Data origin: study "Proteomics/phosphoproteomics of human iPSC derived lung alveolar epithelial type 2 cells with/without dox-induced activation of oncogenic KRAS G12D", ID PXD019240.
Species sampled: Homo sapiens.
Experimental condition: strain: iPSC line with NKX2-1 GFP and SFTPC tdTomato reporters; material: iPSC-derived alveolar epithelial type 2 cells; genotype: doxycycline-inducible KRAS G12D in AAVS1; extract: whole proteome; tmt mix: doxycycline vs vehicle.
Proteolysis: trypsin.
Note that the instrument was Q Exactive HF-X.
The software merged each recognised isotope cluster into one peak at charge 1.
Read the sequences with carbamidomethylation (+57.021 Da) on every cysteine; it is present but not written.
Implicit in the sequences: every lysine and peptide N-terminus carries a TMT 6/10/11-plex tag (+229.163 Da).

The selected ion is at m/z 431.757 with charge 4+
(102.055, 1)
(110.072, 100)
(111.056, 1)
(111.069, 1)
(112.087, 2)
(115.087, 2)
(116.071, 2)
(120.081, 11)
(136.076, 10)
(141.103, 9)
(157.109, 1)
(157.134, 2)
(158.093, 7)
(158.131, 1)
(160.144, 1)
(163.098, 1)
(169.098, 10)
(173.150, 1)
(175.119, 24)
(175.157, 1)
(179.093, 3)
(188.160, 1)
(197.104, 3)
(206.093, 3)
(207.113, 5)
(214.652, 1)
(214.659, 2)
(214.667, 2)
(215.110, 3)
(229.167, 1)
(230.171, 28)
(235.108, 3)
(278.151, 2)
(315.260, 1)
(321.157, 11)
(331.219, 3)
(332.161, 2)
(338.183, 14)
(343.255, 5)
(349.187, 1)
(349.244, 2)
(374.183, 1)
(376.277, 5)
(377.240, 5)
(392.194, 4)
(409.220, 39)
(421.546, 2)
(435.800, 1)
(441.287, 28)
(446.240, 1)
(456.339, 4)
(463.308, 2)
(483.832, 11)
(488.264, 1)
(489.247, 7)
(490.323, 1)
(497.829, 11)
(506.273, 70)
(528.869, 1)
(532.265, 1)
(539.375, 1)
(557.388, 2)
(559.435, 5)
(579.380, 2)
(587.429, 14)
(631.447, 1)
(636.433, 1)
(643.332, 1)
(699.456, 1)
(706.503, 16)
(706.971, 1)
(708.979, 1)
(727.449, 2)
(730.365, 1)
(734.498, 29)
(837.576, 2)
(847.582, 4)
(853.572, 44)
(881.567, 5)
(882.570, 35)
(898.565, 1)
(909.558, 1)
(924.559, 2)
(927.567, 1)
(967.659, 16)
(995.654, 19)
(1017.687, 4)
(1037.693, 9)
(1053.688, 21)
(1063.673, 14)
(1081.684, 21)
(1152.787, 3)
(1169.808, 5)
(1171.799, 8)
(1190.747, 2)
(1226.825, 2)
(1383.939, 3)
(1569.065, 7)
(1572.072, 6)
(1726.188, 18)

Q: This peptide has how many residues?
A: Peptide length = 10 residues.

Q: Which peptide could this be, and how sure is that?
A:
1. KFFLSHPAYR	0.99

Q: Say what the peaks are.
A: 110.072 imm H | 112.087 imm R-NH3 | 120.081 imm F | 136.076 imm Y | 141.103 int(PA-CO) | 157.109 y1-H2O+ | 158.093 y1-NH3+ | 169.098 int(PA) | 175.119 y1+ | 207.113 int(AY-CO) | 230.171 tag ion | 235.108 int(AY) | 321.157 y2-NH3+ | 332.161 int(PAY) | 338.183 y2+ | 392.194 y3-NH3+ | 409.220 y3+ | 441.287 b3++ | 488.264 y4-H2O+ | 489.247 y4-NH3+ | 497.829 b4++ | 506.273 y4+ | 559.435 a1+ | 587.429 b1+ | 643.332 y5+ | 706.503 a2+ | 730.365 y6+ | 734.498 b2+ | 853.572 a3+ | 881.567 b3+ | 1053.688 a5+ | 1063.673 b5-H2O+ | 1081.684 b5+

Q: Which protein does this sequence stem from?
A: Dynamin-2 (DNM2, P50570), residues 257 to 266 (other genes whose proteins hold it: 1).